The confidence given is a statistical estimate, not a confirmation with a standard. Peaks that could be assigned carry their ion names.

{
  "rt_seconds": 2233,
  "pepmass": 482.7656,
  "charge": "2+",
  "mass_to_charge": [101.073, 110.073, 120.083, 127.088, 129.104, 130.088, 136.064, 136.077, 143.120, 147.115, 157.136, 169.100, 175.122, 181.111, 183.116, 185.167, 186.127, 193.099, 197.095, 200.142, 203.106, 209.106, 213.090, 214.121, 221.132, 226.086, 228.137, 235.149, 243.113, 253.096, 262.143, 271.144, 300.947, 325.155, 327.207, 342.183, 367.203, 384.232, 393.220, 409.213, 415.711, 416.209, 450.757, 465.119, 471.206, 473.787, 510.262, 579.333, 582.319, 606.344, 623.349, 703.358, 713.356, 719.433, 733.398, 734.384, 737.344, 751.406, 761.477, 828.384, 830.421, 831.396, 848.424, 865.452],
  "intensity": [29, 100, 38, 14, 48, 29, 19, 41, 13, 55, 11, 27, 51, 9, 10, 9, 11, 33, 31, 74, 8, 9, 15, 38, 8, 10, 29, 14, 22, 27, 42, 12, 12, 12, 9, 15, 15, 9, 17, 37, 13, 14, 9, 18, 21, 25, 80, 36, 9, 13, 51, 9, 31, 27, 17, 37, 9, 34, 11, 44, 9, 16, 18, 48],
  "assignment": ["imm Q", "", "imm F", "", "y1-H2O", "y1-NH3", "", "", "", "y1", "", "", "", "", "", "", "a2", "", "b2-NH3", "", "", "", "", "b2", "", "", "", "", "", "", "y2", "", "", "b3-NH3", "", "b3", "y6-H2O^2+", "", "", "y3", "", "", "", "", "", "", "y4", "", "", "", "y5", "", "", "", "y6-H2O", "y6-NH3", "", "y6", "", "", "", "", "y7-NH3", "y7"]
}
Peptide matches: {"VNQLTFDK": "very strong, 99%"}
Modified residues: none; Calculated mass: 963.5025 Da; Precursor mass error: +14.6 ppm; Explained intensity: 43%; Bond coverage: 7 of 7; Measured neutral mass: 963.517 Da; Order not shown by the fragments: none

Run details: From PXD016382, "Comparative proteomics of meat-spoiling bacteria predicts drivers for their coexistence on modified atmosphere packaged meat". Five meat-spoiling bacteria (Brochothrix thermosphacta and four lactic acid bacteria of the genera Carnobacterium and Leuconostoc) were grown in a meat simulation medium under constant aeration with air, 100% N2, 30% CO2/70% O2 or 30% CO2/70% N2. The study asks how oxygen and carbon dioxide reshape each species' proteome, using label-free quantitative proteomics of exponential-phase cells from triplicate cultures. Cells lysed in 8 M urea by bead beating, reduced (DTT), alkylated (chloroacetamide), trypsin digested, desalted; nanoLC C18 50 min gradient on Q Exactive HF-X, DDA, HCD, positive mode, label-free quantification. Recorded for this sample: material: bacterial cells; medium: meat simulation medium; time: exponential growth phase. The enzyme used for digestion was trypsin. Spectra from Q Exactive HF-X, fragmentation method HCD.